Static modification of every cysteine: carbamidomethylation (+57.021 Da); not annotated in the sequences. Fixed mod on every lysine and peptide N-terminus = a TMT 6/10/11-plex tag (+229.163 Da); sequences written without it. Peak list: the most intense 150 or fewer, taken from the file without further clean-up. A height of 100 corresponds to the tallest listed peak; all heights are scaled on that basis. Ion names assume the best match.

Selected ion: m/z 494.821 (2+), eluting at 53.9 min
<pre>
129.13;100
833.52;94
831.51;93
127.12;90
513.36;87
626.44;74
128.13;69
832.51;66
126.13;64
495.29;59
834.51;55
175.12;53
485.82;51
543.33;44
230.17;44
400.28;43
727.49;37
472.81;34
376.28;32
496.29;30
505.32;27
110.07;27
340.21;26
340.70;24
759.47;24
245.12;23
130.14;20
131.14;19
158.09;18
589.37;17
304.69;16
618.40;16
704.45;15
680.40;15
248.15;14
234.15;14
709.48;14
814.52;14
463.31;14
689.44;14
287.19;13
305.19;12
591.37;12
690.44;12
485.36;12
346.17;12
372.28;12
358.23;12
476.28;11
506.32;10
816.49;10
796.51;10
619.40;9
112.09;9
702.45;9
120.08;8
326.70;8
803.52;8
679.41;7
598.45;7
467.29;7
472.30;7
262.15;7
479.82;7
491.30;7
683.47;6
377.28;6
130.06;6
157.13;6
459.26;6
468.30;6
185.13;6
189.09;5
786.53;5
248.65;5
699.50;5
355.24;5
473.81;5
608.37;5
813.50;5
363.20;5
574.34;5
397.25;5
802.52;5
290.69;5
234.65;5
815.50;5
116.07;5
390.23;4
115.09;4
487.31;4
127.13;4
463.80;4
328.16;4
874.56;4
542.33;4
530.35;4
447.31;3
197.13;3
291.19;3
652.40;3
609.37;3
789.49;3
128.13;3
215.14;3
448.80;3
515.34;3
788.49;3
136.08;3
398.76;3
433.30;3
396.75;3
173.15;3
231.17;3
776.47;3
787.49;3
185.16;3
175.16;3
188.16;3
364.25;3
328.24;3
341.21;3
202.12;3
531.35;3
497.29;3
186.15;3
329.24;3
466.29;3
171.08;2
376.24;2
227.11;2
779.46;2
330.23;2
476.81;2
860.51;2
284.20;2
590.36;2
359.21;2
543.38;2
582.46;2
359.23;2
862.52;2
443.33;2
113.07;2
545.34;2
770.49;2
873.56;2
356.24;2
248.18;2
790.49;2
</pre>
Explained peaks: 112.09 (imm(R-NH3)), 126.13 (reporter), 127.12 (reporter), 127.13 (reporter), 128.13 (reporter), 128.13 (reporter), 129.13 (reporter), 130.14 (reporter), 131.14 (reporter), 158.09 (y1-NH3), 175.12 (y1), 230.17 (cleaved tag), 231.17 (cleaved tag 13C), 245.12 (y2-NH3), 262.15 (y2), 287.19 (b1), 346.17 (y3-NH3), 363.20 (y3), 372.28 (a2), 400.28 (b2), 459.26 (y4-NH3), 476.28 (y4), 485.36 (a3), 485.82 (prec-H2O++), 513.36 (b3), 589.37 (y5), 590.36 (y5 13C), 598.45 (a4), 626.44 (b4), 699.50 (a5), 702.45 (y6), 709.48 (b5-H2O), 727.49 (b5), 786.53 (a6), 796.51 (b6-H2O), 814.52 (b6)
Top hit: GLILTSR, probability 0.99
Formula: C41[13C]4H82N11[15N]O12 | Monoisotopic mass: 987.6280 Da | Share of listed intensity explained: 46% | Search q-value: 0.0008 | Source protein: DJ-1/PfpI domain-containing protein (PARK7, A0ABI7ZWL6) | Measured neutral mass: 987.627 Da | Order not fixed by the main ion series: none

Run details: The sample was sourced from Felis catus. Conditions of this sample: material: kidney cortex. Protease: trypsin. For these measurements the instrument was Orbitrap Fusion Lumos.